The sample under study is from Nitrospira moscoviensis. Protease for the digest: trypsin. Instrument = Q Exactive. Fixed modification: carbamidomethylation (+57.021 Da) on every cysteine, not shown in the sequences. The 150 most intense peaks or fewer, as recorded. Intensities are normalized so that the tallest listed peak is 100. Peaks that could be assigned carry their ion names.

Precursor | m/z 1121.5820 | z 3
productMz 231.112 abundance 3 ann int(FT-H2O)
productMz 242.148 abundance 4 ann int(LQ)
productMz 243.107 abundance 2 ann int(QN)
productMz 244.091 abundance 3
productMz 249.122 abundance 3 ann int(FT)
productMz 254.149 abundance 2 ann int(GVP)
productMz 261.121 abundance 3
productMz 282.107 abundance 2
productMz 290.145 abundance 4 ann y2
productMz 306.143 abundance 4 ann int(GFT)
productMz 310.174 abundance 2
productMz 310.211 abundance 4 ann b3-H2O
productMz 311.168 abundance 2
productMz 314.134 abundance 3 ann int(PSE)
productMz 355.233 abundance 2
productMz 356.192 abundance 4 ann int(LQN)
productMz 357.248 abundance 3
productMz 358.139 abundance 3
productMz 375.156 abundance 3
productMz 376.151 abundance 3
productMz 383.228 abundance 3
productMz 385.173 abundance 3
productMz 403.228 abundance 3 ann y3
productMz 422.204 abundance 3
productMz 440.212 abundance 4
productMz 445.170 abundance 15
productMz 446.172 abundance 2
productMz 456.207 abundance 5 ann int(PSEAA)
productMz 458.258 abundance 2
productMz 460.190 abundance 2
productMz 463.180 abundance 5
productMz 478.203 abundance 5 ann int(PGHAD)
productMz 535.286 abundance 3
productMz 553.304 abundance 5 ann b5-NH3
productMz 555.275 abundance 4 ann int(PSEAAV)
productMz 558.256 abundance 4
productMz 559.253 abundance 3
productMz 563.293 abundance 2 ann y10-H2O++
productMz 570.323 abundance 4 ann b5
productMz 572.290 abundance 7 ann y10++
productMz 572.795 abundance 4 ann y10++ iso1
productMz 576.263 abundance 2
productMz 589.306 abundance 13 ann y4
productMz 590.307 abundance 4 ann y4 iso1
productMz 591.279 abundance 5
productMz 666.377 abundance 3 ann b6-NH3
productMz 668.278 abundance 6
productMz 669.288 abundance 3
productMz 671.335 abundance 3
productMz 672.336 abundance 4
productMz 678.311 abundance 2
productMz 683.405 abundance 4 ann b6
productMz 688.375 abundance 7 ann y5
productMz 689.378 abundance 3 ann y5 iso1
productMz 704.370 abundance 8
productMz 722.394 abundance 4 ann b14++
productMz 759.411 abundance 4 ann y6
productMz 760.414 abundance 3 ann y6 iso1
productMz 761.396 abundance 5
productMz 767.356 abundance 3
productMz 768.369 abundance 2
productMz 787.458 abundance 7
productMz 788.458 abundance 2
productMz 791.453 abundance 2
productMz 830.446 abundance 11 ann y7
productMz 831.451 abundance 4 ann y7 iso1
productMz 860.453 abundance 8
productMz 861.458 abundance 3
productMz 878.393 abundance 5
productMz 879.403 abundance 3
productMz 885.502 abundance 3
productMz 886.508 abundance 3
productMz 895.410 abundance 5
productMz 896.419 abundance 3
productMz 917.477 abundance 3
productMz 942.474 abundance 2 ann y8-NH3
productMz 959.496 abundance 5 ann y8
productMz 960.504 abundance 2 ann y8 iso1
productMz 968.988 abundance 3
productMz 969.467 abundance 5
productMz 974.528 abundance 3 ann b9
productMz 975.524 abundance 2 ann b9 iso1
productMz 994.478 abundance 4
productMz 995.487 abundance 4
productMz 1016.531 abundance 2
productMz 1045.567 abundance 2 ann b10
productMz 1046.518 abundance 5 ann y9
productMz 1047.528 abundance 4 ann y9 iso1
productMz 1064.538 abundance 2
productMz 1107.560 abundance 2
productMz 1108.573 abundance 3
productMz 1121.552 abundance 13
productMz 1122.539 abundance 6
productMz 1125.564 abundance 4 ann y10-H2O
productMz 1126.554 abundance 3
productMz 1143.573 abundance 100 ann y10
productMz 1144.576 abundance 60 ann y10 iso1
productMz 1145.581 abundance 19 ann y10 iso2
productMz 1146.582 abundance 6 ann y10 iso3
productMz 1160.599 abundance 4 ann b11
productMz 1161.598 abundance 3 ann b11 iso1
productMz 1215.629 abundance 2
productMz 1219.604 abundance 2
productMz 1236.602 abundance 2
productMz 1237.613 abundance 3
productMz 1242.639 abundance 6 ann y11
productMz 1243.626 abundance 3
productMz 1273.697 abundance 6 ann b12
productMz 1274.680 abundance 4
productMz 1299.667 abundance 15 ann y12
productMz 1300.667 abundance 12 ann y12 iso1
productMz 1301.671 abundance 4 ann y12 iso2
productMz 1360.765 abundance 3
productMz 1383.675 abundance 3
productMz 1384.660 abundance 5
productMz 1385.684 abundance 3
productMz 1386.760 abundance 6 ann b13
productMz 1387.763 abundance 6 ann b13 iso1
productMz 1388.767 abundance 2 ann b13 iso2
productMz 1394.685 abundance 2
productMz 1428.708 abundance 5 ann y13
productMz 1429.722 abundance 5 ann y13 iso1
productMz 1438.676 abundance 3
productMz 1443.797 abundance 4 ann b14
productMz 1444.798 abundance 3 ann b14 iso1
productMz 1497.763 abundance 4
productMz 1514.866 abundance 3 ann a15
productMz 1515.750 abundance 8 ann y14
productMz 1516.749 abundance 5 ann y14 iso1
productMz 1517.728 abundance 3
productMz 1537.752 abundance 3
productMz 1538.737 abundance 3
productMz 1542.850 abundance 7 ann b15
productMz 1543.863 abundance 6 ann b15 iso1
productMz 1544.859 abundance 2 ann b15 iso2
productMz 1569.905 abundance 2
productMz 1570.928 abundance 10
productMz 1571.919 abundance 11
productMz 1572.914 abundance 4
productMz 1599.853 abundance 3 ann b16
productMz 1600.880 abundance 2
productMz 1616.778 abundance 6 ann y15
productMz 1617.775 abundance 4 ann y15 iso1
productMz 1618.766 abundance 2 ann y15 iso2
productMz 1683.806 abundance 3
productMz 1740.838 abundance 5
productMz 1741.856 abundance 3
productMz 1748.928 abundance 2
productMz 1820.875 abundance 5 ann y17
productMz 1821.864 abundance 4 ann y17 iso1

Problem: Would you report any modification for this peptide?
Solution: No, nothing to report.

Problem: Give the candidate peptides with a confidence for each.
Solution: LTLQNLPGHADLLGVGFTSEGVPSEAAVWIDR
Conf.: 99%

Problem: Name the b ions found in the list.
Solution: b5, b6, b9, b10, b11, b12, b13, b14, b15 and b16.